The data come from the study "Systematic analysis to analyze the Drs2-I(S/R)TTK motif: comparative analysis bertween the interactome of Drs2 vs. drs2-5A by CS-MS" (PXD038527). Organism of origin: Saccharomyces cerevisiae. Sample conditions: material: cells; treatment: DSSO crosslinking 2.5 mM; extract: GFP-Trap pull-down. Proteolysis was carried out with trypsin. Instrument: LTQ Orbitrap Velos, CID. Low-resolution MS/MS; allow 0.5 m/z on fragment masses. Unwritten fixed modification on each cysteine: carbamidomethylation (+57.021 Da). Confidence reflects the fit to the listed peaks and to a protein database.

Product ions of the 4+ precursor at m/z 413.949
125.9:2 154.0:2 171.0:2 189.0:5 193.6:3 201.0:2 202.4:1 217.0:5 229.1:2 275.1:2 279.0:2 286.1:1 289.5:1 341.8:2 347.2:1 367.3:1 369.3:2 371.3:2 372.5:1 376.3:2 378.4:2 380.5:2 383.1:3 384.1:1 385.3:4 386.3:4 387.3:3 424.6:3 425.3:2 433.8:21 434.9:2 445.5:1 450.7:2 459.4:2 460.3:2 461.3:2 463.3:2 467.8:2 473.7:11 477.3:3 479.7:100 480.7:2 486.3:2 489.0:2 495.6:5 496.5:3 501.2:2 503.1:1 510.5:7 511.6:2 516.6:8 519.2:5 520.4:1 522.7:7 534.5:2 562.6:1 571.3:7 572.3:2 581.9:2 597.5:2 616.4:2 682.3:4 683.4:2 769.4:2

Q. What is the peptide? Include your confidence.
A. SESRPTEPSYDEKK
P(correct): 99%

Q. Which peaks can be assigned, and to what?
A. 519.2 [y4] | 682.3 [y5] | 479.7 [y12+++] | 217.0 [b2] | 486.3 [b9++] | 473.7 [y12-H2O+++] | 516.6 [y13-H2O+++] | 189.0 [a2] | 433.8 [y7++ or b8-H2O++] | 683.4 [y5 M+1]

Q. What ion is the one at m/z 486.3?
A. The peak at m/z 486.3 is assigned to b9++, which represents the first 9 residues (SESRPTEPS), charge 2+.